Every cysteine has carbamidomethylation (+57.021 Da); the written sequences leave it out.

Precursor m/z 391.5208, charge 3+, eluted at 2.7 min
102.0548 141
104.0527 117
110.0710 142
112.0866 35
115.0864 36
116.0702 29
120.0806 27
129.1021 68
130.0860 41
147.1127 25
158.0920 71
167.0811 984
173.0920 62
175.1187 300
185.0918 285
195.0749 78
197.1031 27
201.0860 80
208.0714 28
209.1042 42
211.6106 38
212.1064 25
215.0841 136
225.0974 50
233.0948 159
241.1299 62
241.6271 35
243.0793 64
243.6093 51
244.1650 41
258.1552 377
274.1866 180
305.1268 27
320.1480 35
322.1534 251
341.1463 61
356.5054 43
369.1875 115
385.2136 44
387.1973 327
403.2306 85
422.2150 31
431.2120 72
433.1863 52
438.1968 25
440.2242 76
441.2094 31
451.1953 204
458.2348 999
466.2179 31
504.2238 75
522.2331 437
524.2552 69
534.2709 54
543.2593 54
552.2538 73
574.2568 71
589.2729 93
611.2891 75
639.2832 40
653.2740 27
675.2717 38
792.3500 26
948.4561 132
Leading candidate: SHREEMEVR (very high, 99%)
Formula: C46H77N17O17S; Calculated mass: 1171.5404 Da; Precursor error: +0.1 ppm; Matched intensity: 22%; Measured neutral mass: 1171.541 Da
Marked peaks: y1+ at 175.1187 | y2+ at 274.1866 | y3+ at 403.2306 | y4+ at 534.2709 | y6+ at 792.3500 | y7+ at 948.4561 | y8++ at 543.2593 | b2+ at 225.0974 | b5+ at 639.2832 | b5++ at 320.1480 | y1-NH3+ at 158.0920 | y3-H2O+ at 385.2136 | y7-NH3++ at 466.2179 | a2+ at 197.1031 | a5+ at 611.2891 | imm. E at 102.0548 | imm. M at 104.0527 | imm. H at 110.0710 | imm. R-NH3 at 112.0866

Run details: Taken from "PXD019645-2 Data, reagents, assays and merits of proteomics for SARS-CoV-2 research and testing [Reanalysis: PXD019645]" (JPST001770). Proteins were proteolysed with trypsin. Tandem mass spectra were obtained on Orbitrap Fusion Lumos.